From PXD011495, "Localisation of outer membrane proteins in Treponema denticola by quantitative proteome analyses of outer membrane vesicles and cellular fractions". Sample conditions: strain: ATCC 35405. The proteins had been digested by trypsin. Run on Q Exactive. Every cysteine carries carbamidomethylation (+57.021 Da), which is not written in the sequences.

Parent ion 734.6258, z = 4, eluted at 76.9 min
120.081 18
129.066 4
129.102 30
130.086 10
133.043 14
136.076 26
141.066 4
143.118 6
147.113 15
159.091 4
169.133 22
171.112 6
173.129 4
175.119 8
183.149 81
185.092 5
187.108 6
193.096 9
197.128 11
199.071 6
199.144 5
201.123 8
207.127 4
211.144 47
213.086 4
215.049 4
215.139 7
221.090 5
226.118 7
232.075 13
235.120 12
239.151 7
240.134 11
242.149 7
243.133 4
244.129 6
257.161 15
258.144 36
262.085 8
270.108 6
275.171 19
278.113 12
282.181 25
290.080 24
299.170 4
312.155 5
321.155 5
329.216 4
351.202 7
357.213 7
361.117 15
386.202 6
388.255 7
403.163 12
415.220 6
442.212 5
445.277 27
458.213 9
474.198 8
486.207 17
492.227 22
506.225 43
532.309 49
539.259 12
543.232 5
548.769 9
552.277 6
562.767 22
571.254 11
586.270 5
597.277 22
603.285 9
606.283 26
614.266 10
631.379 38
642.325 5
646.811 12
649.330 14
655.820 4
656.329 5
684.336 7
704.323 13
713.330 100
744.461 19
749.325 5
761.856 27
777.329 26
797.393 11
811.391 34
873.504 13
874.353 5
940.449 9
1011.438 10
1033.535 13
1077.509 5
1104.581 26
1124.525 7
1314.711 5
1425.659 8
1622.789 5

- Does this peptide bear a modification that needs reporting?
  No modification to report.

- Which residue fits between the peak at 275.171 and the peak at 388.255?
  The residue matching the gap of 113.084 is leucine or isoleucine (L/I), residue mass 113.084.

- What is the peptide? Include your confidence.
    GYGAHGAYPHLSVDPVPIACEIVSGLQK (very high, 99%)

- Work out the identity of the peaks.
  internal GA = 129.07, y1-H2O = 129.10, y1-NH3 = 130.09, C(cam) immonium = 133.04, Y immonium = 136.08, internal GL-CO = 143.12, y1 = 147.11, internal PV-CO = 169.13, internal GL = 171.11, internal LS-CO = 173.13, internal PI-CO = 183.15, internal DP-CO = 185.09, internal SV = 187.11, a2 = 193.10, internal PV = 197.13, internal LS = 201.12, internal PI = 211.14, internal DP = 213.09, internal EI-CO = 215.14, b2 = 221.09, internal VSG-H2O = 226.12, internal AC = 232.08, internal PH = 235.12, internal LQ = 242.15, internal EI = 243.13, internal VSG = 244.13, y2-H2O = 257.16, y2-NH3 = 258.14, internal CE-CO = 262.09, y2 = 275.17, b3 = 278.11, internal PIA = 282.18, internal CE = 290.08, internal GLQ = 299.17, internal VDP = 312.16, internal IVSG = 357.21, internal ACE = 361.12, internal SGLQ = 386.20, y3 = 388.26, internal CEI = 403.16, internal LSVD = 415.22, internal PIAC = 442.21, y4 = 445.28, a5 = 458.21, internal IACE = 474.20, b5 = 486.21, b10^2 = 506.23, y5 = 532.31, b6 = 543.23, b11^2 = 562.77, internal PIACE = 571.25, a7 = 586.27, b12-H2O^2 = 597.28, b12^2 = 606.28, b7 = 614.27, y6 = 631.38, b13-H2O^2 = 646.81, internal PHLSVD = 649.33, b13^2 = 655.82, internal PIACEI = 684.34, b14-H2O^2 = 704.32, b14^2 = 713.33, y7 = 744.46, b15^2 = 761.86, b8 = 777.33, b16^2 = 811.39, y8 = 873.50, b10 = 1011.44, y9 = 1033.54, y10 = 1104.58, b11 = 1124.53, y12 = 1314.71, b14 = 1425.66